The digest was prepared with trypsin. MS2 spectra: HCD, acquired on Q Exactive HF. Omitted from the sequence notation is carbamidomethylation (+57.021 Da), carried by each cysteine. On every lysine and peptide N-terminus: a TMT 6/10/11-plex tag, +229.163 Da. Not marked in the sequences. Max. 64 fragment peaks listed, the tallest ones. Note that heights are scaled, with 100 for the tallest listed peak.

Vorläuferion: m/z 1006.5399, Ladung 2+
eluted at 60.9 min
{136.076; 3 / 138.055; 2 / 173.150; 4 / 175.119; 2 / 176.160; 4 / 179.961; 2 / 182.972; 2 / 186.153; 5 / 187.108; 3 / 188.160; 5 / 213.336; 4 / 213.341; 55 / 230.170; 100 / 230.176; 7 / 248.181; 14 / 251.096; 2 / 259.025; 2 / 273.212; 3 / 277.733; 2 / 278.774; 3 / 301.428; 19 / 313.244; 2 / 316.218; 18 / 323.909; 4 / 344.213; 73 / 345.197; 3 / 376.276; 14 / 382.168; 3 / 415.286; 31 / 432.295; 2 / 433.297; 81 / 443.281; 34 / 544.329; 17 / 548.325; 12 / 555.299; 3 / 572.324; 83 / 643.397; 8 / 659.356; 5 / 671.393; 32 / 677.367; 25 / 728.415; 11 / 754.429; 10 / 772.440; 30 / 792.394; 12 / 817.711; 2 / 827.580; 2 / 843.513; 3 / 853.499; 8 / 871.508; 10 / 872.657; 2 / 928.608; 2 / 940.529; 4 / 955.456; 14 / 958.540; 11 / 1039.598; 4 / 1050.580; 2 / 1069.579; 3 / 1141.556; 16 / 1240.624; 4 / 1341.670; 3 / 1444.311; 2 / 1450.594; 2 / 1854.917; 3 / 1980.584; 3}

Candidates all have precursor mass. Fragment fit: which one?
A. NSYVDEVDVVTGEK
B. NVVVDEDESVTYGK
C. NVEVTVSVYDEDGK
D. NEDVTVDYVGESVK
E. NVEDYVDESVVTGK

Best fit: C
Matches among the b and y ions: 2 for A, 4 for B, 16 for C, 2 for D and 5 for E.

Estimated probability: 0.90
Explained peaks:
136.076	immonium Y
187.108	internal-VS
230.170	cleaved tag
316.218	a1
344.213	b1
376.276	y1
415.286	a2
433.297	y2
443.281	b2
544.329	a3
548.325	y3
555.299	b3-NH3
572.324	b3
643.397	a4
659.356	y4-H2O
671.393	b4
677.367	y4
754.429	b5-H2O
772.440	b5
792.394	y5
843.513	a6
853.499	b6-H2O
871.508	b6
940.529	b7-H2O
955.456	y6
958.540	b7
1039.598	b8-H2O
1141.556	y8
1240.624	y9
1341.670	y10